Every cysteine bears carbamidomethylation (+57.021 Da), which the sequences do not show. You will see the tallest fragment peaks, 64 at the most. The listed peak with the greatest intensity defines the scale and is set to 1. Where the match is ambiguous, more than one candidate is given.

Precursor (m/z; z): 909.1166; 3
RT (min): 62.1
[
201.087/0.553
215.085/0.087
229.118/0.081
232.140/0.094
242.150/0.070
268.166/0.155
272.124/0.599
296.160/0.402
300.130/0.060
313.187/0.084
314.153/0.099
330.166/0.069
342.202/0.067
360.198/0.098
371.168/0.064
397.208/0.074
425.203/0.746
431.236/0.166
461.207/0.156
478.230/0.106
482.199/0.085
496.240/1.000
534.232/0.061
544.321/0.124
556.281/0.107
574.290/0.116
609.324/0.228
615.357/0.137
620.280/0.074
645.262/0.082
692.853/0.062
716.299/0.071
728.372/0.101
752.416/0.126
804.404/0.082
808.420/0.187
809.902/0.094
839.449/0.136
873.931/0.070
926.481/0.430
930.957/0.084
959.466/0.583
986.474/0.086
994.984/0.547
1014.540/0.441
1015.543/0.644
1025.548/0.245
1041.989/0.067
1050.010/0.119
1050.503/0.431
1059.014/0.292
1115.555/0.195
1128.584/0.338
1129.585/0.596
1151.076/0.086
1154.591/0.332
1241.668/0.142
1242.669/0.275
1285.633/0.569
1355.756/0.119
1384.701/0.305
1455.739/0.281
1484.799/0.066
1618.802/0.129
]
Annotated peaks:
201.09: int. AE
229.12: int. EV
232.14: y2
242.15: int. LQ
268.17: a3
272.12: int. AEA
296.16: b3
300.13: int. GNQ
313.19: int. ALQ
360.20: y3
371.17: int. QAGN
397.21: a4
425.20: b4
431.24: y4
478.23: b5-H2O
496.24: b5
544.32: y5
609.32: b6
615.36: y6
692.85: y13^2+
728.37: y14^2+
752.42: y7
808.42: b8
809.90: y15^2+
839.45: y8
873.93: y16^2+
926.48: y9
930.96: y17^2+
959.47: y18^2+
986.47: y19-NH3^2+
994.98: y19^2+
1025.55: y10
1050.01: y20-H2O^2+
1050.50: y20-NH3^2+
1059.01: y20^2+
1115.56: y21^2+
1151.08: y22^2+
1154.59: y11
1285.63: y12
1384.70: y13
1455.74: y14
1618.80: y15
Top hit: (pyro)-QLAEALQAGNQYAVMEVSSHALAQGR
How sure: 0.99
Modified residues: cyclisation to pyroglutamate on the N-terminus
Error: -0.4 ppm
Likely co-fragmented peptide: MTVELINPIAIEQGMR (2+), giving b4 461.21, b5 574.29, y5 620.28, y7 804.40, y9 1014.54, y10 1128.58, y11 1241.67

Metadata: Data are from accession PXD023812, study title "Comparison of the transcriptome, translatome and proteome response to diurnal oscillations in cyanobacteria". The sample was obtained from Synechocystis sp. PCC 6803 substr. GT-I. The sample: strain: PCC 6803 substrain GT-I; material: cells; medium: BG-11; setting: turbidostat photobioreactor, artificial day-night light regime, 7% CO2. Digestion protease: trypsin. Which instrument and fragmentation? Q Exactive HF and HCD.